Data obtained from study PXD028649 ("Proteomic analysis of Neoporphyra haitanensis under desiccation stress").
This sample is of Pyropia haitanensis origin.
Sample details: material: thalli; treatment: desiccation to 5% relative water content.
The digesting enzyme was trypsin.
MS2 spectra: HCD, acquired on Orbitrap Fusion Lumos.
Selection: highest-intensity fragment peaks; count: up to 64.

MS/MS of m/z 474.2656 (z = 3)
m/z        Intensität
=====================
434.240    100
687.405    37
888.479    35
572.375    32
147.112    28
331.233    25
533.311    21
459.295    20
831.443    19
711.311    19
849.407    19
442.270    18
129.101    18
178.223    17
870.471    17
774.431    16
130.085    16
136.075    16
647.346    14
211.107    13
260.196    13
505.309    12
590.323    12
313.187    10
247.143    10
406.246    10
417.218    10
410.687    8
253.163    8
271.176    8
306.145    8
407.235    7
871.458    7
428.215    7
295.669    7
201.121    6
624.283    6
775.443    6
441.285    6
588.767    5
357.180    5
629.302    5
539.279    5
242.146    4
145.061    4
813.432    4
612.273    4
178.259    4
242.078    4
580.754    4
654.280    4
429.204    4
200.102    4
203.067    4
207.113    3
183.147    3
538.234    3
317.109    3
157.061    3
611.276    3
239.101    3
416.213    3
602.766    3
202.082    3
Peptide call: KAAYVGGSDLQALK - 99%
Share of listed intensity explained: 78% | Cleavages seen: 11 of 13 | Observed mass: 1419.775 Da | Specificity: one end was not made by the enzyme | Order taken from the database: K1-A3
Marked peaks: y1-H2O 129.101, y1-NH3 130.085, imm(Y) 136.075, GS internal 145.061, y1 147.112, QA internal 200.102, GGS internal 202.082, SD internal 203.067, b3-H2O 253.163, y2 260.196, b3 271.176, b6(2+) 295.669, AAY internal 306.145, LQA internal 313.187, GGSD internal 317.109, y3 331.233, a4 406.246, y8-H2O(2+) 407.235, b4-NH3 417.218, DLQA internal 428.215, b4 434.240, y4-NH3 442.270, y4 459.295, a5 505.309, b5 533.311, y5 572.375, b6 590.323, b7 647.346, y6 687.405, y7 774.431, y8-H2O 813.432, y8 831.443, b9 849.407, y9-H2O 870.471, y9-NH3 871.458, y9 888.479